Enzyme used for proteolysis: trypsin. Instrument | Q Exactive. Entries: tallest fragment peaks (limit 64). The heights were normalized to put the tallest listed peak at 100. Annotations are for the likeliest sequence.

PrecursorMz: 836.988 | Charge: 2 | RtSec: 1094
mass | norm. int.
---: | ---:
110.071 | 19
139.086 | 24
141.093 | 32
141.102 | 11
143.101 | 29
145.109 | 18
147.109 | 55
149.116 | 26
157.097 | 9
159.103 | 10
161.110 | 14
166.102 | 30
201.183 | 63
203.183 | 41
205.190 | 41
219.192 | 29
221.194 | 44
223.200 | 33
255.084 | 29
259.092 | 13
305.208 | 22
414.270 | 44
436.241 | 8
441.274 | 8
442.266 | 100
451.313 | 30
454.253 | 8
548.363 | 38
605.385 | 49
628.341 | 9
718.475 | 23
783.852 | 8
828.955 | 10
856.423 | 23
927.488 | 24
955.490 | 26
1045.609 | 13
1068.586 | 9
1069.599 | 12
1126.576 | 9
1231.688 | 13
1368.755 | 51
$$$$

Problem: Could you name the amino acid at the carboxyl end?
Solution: Lysine, written K.

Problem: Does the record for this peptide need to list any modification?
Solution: Yes, specifically an iTRAQ 8-plex tag on the N-terminus and an iTRAQ 8-plex tag on K10.

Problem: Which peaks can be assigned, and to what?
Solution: 451.313 [y1]; 548.363 [y2]; 605.385 [y3]; 718.475 [y4]; 1045.609 [y8]; 1231.688 [y9]; 442.266 [b1]; 628.341 [b2]; 856.423 [b5]; 955.490 [b6]; 1068.586 [b7]; 414.270 [a1]; 110.071 [immonium H]; 305.208 [tag ion]

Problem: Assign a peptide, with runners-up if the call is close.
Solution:
- [iTRAQ8plex]-HWGGNVLGPK[iTRAQ8plex] [very high]

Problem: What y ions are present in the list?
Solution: y1, y2, y3, y4, y8 and y9.

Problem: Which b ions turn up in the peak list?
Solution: b1, b2, b5, b6 and b7.